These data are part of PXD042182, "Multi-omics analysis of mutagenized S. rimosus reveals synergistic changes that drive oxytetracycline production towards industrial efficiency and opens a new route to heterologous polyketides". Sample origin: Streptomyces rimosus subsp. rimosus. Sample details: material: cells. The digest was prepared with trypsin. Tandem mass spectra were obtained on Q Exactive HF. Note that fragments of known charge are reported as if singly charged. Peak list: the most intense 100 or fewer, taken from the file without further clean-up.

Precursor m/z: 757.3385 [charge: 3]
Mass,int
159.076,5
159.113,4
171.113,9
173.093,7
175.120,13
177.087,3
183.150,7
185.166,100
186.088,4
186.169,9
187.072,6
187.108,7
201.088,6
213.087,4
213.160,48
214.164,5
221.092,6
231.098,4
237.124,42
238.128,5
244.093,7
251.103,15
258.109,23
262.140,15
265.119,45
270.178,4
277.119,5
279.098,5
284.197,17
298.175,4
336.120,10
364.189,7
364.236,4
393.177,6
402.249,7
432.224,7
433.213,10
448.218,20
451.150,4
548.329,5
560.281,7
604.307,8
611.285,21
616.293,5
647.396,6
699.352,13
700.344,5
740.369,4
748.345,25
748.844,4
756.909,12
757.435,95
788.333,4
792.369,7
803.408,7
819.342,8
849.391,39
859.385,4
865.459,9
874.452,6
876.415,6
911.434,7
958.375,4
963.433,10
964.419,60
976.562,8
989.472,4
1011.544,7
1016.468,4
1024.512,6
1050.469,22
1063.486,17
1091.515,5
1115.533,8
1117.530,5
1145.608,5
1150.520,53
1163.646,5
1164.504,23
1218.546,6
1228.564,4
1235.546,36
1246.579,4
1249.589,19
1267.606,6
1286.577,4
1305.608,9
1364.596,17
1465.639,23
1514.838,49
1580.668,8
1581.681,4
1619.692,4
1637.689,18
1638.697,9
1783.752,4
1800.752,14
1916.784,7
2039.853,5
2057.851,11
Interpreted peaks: y2 (262.140) | y3 (448.218) | y4 (611.285) | y5 (748.345) | y7 (963.433) | y8 (1050.469) | y9 (1164.504) | y10 (1235.546) | y11 (1364.596) | y12 (1465.639) | y13 (1580.668) | y14 (1637.689) | y14^2+ (819.342) | y15 (1800.752) | y18 (2057.851) | b2 (213.160) | b3 (284.197) | y14-18 (1619.692) | y18-18 (2039.853) | a2 (185.166) | int AAD (258.109) | int DYG (336.120) | int DYGD (451.150) | a2 isotope (186.169) | b2 isotope (214.164) | y13 isotope (1581.681) | y14 isotope (1638.697)
Peptide matches: {"LVAADYGDTEANSSQHYWDK": 0.99}
PTMs: none; Formula: C99H140N26O36; Precursor error: +0.6 ppm; Matched intensity: 38%; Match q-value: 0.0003; Protein's organism: Streptomyces rimosus; Order not fixed by the main ion series: L1-V2, A4-D5, S14-Q15, D19-K20